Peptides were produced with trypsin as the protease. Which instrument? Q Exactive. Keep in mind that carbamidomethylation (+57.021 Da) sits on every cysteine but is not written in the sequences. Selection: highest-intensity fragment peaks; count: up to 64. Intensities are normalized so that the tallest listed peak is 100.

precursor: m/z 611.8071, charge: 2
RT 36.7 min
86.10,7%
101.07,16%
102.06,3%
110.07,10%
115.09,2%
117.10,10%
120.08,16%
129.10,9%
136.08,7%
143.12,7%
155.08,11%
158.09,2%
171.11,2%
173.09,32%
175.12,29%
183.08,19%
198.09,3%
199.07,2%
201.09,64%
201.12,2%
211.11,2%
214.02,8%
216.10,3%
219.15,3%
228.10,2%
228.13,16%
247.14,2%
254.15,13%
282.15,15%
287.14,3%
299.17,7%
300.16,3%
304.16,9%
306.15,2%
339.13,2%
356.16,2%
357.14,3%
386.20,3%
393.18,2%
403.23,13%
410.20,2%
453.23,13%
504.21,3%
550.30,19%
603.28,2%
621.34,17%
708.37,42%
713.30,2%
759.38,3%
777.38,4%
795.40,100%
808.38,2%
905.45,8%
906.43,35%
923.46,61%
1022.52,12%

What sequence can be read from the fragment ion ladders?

The precursor at m/z 611.8071, charge 2+, has a neutral mass of 1221.600 Da.

The y-ion series, read from the C-terminus, with a start of 19.018 (water plus a proton):
y1 175.12: +156.10 = R
y2 304.16: +129.04 = E
y3 403.23: +99.07 = V
y4 550.30: +147.07 = F
y5 621.34: +71.04 = A
y6 708.37: +87.03 = S
y7 795.40: +87.03 = S
y8 923.46: +128.06 = Q
y9 1022.52: +99.06 = V
Spacing between the final y ion and MH+: 200.09 = maybe A + E; order not shown

Reading from the N-terminal end, the b series starts at a proton (1.007):
b2 201.09: +200.08 = maybe A + E; order not shown
b3 300.16: +99.07 = V

That gives (200.08 Da)VQSSAFVER; these steps do not settle the rest.

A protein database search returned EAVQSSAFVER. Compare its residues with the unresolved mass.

The gap of 200.08 is EA, calculated 200.080.
The whole peptide comes to 1221.599 Da, against 1221.600 measured.

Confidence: 99%
Fragment matches: imm(Q) = 101.07 | a1+ = 102.06 | imm(F) = 120.08 | int(AV-CO) = 143.12 | y1-NH3+ = 158.09 | int(AV) = 171.11 | a2+ = 173.09 | y1+ = 175.12 | b2-H2O+ = 183.08 | int(QS-H2O) = 198.09 | b2+ = 201.09 | int(QS) = 216.10 | int(FV-CO) = 219.15 | int(VQ) = 228.13 | int(FV) = 247.14 | b3-H2O+ = 282.15 | y2-NH3+ = 287.14 | int(AVQ) = 299.17 | b3+ = 300.16 | y2+ = 304.16 | int(SAF) = 306.15 | y3-NH3+ = 386.20 | int(SSAF) = 393.18 | y3+ = 403.23 | b4-H2O+ = 410.20 | y8-H2O++ = 453.23 | y4+ = 550.30 | y5+ = 621.34 | y6+ = 708.37 | y7+ = 795.40 | y8-H2O+ = 905.45 | y8-NH3+ = 906.43 | y8+ = 923.46 | y9+ = 1022.52